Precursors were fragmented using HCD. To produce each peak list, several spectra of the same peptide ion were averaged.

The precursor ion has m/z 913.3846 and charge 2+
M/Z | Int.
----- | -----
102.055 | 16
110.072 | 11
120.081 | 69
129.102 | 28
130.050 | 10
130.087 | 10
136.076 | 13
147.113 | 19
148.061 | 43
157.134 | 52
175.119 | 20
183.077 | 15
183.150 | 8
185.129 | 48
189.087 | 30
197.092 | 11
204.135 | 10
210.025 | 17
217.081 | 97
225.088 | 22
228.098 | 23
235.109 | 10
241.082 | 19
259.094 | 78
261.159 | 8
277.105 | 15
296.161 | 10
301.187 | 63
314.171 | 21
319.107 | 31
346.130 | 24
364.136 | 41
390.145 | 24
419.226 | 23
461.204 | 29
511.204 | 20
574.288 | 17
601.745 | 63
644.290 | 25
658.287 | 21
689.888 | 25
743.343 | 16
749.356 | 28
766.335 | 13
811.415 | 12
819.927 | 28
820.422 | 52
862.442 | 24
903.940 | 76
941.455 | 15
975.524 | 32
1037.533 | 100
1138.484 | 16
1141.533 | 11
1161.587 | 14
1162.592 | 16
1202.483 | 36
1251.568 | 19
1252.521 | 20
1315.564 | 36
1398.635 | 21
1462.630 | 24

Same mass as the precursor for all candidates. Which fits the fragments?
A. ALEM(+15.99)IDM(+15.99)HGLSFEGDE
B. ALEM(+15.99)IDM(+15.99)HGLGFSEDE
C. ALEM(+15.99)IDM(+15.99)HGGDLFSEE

Answer: C

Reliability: 99%
Fragment assignments:
mz,ion
102.055,imm. E
110.072,imm. H
120.081,imm. F
130.050,y1-H2O
148.061,y1
157.134,a2
185.129,b2
189.087,internal SE-CO
217.081,internal SE
235.109,internal FS
259.094,y2-H2O
261.159,internal LF
277.105,y2
296.161,b3-H2O
314.171,b3
346.130,y3-H2O
364.136,y3
461.204,b4
511.204,y4
574.288,b5
601.745,b11²⁺
658.287,b12²⁺
766.335,b14-H2O²⁺
1138.484,b11-CH4SO
1202.483,b11
1251.568,b12-CH4SO
1315.564,b12
1398.635,b13-CH4SO
1462.630,b13